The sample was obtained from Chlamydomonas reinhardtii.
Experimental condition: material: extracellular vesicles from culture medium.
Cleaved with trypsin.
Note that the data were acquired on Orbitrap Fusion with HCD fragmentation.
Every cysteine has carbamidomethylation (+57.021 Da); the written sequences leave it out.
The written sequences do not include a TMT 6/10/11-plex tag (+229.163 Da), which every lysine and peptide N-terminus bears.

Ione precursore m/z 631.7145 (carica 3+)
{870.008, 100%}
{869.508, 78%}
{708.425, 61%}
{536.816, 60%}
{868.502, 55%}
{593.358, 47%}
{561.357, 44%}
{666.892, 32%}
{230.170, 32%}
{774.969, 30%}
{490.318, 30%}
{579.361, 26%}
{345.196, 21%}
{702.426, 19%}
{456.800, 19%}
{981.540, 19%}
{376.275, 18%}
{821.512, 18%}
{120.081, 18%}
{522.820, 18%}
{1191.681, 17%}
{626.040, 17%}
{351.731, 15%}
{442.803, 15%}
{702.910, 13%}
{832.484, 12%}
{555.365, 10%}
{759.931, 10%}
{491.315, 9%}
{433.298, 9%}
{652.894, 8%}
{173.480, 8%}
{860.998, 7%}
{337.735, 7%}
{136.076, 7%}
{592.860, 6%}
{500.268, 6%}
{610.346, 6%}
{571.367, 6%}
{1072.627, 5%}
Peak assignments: imm(F) = 120.081 | cleaved tag = 230.170 | b1 = 345.196 | b2++ = 351.731 | y1 = 376.275 | b4++ = 456.800 | y2 = 490.318 | b5++ = 536.816 | y3 = 561.357 | b6++ = 593.358 | precursor-NH3+++ = 626.040 | b7++ = 666.892 | y4 = 708.425 | y9++ = 774.969 | y5 = 821.512 | y6 = 981.540 | b5 = 1072.627 | y8 = 1191.681
Best hit: DKPICIFANK
Confidence: secure
Other possibilities: none in contention
Modified residues: only the fixed ones | Formula: C78[13C]12H148N17[15N]3O21S | Mass error: +2.9 ppm | Bond coverage: 8 of 9